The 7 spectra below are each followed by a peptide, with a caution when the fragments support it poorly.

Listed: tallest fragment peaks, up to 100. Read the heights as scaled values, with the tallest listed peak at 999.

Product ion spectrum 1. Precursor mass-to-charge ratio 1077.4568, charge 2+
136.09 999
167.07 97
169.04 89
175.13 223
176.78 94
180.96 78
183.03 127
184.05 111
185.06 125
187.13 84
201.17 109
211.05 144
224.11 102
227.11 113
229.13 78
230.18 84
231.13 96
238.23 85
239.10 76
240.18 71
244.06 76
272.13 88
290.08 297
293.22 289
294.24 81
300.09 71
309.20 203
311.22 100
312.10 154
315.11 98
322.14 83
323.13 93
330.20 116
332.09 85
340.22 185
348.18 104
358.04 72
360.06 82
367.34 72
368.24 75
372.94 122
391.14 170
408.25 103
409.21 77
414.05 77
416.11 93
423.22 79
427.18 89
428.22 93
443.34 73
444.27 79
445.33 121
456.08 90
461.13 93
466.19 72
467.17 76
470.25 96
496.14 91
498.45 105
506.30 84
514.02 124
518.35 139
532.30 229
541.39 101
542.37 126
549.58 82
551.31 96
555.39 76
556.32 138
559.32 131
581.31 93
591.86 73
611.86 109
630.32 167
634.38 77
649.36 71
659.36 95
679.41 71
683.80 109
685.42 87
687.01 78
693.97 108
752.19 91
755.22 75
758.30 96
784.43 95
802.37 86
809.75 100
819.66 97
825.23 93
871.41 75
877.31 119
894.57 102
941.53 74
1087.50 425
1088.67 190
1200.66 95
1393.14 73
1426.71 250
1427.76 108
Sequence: S(ph)PGS(ph)PAAPELPIETELDDR
Confidence: 99%
PTMs: phosphorylation on S1 and phosphorylation on S4
Chemical formula: C85H138N22O39P2
Precursor error: +1.1 ppm
Backbone bonds with an ion: 9 of 18
Neutral mass: 2152.899 Da
Fragment matches: 1087.50: y9, 290.08: y2, 1426.71: y12, 175.13: y1, 1088.67: y9 isotope, 391.14: b4-H3PO4, 630.32: b7-H3PO4 or y5-NH3, 518.35: y4, 877.31: y7, 1427.76: y12 isotope, 224.11: b3-H3PO4, 167.07: b2-H3PO4, 1200.66: y10, 825.23: b8, 461.13: a4, 272.13: y2-H2O, 322.14: b3, 591.86: y10-H2O++

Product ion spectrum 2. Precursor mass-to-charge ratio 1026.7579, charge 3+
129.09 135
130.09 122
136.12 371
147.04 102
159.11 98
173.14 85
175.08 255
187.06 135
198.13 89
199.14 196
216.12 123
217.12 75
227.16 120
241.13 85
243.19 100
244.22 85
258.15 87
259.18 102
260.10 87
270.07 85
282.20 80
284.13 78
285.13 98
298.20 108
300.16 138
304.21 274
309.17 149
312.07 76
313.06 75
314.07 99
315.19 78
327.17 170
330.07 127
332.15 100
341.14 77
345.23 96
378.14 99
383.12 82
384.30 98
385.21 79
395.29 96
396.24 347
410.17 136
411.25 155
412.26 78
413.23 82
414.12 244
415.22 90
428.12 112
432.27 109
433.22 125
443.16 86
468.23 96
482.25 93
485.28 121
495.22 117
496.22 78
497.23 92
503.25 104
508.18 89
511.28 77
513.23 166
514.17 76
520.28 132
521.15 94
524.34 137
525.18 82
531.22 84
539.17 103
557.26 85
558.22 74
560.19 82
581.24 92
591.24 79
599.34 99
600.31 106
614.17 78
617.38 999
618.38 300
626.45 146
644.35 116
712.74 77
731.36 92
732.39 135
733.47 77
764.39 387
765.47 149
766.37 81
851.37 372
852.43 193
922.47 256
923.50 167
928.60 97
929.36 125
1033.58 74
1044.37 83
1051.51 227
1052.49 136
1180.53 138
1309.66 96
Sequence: ESQSVLIADGDGSEVS(ph)DEEEASFPSEER
Confidence: 55%
Next best: ESQSVLIADGDGS(ph)EVSDEEEASFPSEER, probability 45%
The site of the modification is ambiguous.
Neutral mass: 3077.252 Da
Fragment matches, assuming the first: 617.38: y5, 764.39: y6, 851.37: y7, 618.38: y5 isotope, 304.21: y2, 922.47: y8, 175.08: y1, 1051.51: y9, 199.14: b2-H2O, 852.43: y7 isotope, 327.17: b3-H2O, 923.50: y8 isotope, 513.23: b5-H2O, 309.17: y5++, 765.47: y6 isotope, 1180.53: y10, 1052.49: y9 isotope, 520.28: y4, 433.22: y3, 644.35: b6, 432.27: b4, 600.31: y5-NH3, 503.25: y4-NH3 or a5, 599.34: y5-H2O, 345.23: b3, 1309.66: y11, 531.22: b5, 712.74: y12++, 1033.58: y9-H2O

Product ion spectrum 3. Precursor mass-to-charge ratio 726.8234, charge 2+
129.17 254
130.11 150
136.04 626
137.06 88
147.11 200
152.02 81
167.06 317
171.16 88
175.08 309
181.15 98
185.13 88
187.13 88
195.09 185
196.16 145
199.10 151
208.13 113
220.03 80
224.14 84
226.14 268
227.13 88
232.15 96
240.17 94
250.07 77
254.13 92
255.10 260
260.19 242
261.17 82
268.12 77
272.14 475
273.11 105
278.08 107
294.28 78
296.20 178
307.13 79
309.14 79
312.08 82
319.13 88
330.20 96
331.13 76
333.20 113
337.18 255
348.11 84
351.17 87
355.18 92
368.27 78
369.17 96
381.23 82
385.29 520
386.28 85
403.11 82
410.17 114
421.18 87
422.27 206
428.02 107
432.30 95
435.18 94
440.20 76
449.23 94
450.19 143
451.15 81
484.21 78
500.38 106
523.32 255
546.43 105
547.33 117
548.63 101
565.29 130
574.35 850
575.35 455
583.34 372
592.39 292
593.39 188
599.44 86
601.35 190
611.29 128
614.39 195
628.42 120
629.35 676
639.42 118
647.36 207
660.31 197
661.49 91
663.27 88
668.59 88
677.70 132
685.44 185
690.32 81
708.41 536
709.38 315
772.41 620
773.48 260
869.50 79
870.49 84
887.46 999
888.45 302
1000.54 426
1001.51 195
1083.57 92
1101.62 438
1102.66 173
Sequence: SS(ph)PTLDSANDLPR
Confidence: 75%
Next best: S(ph)SPTLDSANDLPR, probability 20%
The site of the modification is ambiguous.
Neutral mass: 1451.632 Da
Fragment matches, assuming the first: 887.46: y8, 772.41: y7, 385.29: y3, 272.14: y2, 1101.62: y10, 1000.54: y9, 583.34: b6-H3PO4, 175.08: y1, 888.45: y8 isotope, 773.48: y7 isotope, 255.10: b2, 1001.51: y9 isotope, 614.39: y5, 685.44: y6, 1102.66: y10 isotope, 500.38: y4, 435.18: b4-H2O, 355.18: b4-H3PO4, 1083.57: b11-H3PO4 or y10-H2O, 254.13: b3-H3PO4, 663.27: b6-H2O, 386.28: y3 isotope, 869.50: y8-H2O, 368.27: y3-NH3

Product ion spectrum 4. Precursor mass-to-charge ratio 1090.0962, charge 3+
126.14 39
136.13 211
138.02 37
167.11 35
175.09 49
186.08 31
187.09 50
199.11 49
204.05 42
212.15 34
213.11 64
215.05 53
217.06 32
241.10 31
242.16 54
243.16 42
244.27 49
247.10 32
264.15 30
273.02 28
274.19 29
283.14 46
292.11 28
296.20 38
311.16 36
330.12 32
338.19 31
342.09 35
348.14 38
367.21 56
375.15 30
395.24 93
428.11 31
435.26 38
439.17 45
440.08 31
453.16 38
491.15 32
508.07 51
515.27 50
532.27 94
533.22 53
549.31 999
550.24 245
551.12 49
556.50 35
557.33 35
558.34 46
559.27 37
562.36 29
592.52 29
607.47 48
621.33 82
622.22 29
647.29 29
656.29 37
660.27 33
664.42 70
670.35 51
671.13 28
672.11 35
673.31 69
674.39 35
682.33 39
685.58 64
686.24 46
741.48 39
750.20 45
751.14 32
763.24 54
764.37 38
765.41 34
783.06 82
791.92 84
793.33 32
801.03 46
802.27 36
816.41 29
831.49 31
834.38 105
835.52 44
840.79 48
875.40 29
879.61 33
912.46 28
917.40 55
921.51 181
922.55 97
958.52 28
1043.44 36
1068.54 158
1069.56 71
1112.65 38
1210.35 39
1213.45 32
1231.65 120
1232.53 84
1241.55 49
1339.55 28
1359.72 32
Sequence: SAVHYDEDS(ph)GS(ph)EEETLQYFSAVDPNYR
Confidence: 75%
Next best: SAVHYDEDS(ph)GSEEET(ph)LQYFSAVDPNYR, probability 15%; SAVHYDEDSGS(ph)EEET(ph)LQYFSAVDPNYR, probability 5%
The site of the modification is ambiguous.
Neutral mass: 3267.267 Da
Fragment matches, assuming the first: 549.31: y4, 550.24: y4 isotope, 136.13: imm Y, 921.51: y8, 1068.54: y9, 1231.65: y10, 834.38: y7, 922.55: y8 isotope, 532.27: y4-NH3, 395.24: b4, 1232.53: y10 isotope, 1069.56: y9 isotope, 664.42: y5, 673.31: b6, 917.40: b8, 670.35: b12-H3PO4++, 175.09: y1, 558.34: b5, 835.52: y7 isotope, 1210.35: b11-H3PO4, 435.26: y3-NH3, 1043.44: b10-H3PO4, 674.39: b6 isotope, 1359.72: y11, 338.19: y2, 647.29: y5-NH3, 816.41: y7-H2O, 1339.55: b12-H3PO4

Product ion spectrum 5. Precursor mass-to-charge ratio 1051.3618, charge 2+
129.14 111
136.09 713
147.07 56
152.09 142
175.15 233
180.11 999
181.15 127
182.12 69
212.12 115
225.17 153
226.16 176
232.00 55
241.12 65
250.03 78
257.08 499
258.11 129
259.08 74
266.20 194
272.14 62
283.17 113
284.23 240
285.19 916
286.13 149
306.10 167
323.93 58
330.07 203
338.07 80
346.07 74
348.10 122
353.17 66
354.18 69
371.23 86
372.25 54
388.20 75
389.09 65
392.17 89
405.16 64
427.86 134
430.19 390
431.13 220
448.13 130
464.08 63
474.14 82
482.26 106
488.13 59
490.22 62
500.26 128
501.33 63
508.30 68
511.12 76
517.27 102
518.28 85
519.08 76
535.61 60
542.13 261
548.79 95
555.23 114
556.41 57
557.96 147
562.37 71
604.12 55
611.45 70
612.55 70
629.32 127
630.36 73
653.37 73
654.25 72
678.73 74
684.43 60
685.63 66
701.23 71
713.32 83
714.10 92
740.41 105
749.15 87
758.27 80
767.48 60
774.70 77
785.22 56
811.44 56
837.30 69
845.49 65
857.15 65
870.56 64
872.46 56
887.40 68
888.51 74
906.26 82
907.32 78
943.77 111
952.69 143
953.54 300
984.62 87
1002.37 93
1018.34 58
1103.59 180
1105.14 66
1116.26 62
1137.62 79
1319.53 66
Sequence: no reliable match
Neutral mass: 2100.709 Da

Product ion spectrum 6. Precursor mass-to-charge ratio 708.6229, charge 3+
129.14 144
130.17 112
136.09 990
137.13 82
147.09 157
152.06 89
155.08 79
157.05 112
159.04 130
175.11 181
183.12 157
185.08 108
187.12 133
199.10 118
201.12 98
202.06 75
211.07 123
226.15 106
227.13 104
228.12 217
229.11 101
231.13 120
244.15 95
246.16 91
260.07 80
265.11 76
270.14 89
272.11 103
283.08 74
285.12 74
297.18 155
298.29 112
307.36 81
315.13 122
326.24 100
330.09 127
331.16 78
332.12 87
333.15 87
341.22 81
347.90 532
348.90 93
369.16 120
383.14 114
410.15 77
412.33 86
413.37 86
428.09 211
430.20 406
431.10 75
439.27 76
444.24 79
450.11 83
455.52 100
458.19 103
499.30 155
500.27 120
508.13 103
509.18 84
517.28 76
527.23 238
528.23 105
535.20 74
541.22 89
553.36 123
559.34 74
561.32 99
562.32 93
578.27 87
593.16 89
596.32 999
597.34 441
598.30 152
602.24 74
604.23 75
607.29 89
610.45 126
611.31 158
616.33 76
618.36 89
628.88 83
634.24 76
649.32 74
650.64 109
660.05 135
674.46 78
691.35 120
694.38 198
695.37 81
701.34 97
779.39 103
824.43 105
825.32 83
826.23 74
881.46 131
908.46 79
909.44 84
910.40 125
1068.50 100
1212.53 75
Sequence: INSVSS(ph)QFSDGPMPS(ph)PSAR
Confidence: 30%
Next best: INSVS(ph)SQFSDGPMPS(ph)PSAR, probability 30%; INSVSSQFS(ph)DGPMPS(ph)PSAR, probability 30%; INS(ph)VSSQFSDGPMPS(ph)PSAR, probability 10%
The site of the modification is ambiguous.
Neutral mass: 2122.847 Da
Fragment matches, assuming the first: 596.32: y6-H3PO4, 347.90: y6++, 597.34: y6-H3PO4 isotope, 430.20: y4, 228.12: b2, 694.38: y6, 175.11: y1, 297.18: b3-H2O, 499.30: y5-H3PO4, 881.46: y9-H3PO4, 211.07: b2-NH3, 315.13: b3, 824.43: y8-H3PO4, 246.16: y2, 333.15: y3, 825.32: y7, 695.37: y6 isotope, 431.10: y4 isotope

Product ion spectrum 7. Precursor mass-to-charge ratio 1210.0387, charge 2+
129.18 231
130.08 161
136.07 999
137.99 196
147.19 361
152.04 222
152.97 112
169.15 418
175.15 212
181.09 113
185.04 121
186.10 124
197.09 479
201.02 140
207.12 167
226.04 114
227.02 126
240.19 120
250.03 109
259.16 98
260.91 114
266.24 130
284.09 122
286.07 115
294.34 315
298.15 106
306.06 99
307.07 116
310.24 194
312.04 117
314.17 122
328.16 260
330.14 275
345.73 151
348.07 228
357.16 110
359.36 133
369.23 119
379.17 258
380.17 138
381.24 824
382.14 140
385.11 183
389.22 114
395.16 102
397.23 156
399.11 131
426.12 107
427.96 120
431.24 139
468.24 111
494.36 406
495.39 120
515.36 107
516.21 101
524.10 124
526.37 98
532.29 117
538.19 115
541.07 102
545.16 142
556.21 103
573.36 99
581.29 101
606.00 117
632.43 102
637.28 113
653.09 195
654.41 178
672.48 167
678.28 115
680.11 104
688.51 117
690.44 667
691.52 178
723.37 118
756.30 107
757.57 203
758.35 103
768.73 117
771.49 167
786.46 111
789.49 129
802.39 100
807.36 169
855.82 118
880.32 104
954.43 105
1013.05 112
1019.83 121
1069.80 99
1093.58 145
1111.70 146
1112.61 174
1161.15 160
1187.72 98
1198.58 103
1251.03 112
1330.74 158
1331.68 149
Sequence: ESEAQDSVS(ph)RGSDDSVPVISFK
Confidence: 30%
Next best: ESEAQDS(ph)VSRGSDDSVPVISFK, probability 20%; ESEAQDSVSRGSDDS(ph)VPVISFK, probability 20%; ESEAQDSVSRGS(ph)DDSVPVISFK, probability 15%
The site of the modification is ambiguous.
Neutral mass: 2418.063 Da
Fragment matches, assuming the first: 381.24: y3, 690.44: y6, 494.36: y4, 147.19: y1, 294.34: y2, 328.16: b3-H2O, 129.18: y1-H2O, 691.52: y6 isotope, 771.49: y7-H2O, 672.48: y6-H2O, 1161.15: p-H3PO4++, 545.16: b5, 382.14: y3 isotope, 399.11: b4-H2O, 789.49: y7, 495.39: y4 isotope, 389.22: a4

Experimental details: The sample was prepared from Mus musculus. The data come from Orbitrap Fusion Lumos. Expect fragment mass errors of up to 0.5 m/z.